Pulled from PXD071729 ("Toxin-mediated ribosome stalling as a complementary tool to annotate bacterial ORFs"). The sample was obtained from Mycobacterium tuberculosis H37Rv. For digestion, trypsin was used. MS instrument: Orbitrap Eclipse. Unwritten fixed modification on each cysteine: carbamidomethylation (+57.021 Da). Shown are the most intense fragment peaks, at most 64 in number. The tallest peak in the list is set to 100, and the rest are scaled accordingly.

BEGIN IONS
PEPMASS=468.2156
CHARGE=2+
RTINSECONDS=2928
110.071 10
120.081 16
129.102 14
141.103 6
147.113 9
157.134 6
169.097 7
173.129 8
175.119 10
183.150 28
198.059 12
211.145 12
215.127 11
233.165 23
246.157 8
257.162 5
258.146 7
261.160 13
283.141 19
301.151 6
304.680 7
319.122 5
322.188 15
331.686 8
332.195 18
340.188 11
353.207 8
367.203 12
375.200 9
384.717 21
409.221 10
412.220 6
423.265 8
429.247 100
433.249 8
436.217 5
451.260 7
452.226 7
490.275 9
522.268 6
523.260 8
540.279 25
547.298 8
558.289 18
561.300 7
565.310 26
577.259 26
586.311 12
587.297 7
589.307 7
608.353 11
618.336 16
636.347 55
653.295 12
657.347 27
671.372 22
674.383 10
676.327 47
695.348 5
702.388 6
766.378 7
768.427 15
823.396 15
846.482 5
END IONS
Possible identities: {"M[Oxidation]MAGPAWR": "65%", "MM[Oxidation]AGPAWR": "25%"}
From protein: L-aspartate oxidase (nadB, A0A0E8TVV2) | Protein positions: 1-8 | Observed mass: 934.417 Da
Fragment annotation, taking the likeliest candidate:
m/z 175.119: y1
m/z 436.217: prec-CH4SO(2+)
m/z 586.311: y5
m/z 657.347: y6
Probable co-eluting peptide: ALHSVGAPLEPGQK (3+, m/z 468.59): y1 147.113, b3 322.188, y3 332.195, b4 409.221, y4 429.247, y5 558.289, b6 565.310, b7 636.347, y6 671.372, y7 768.427, b9 846.482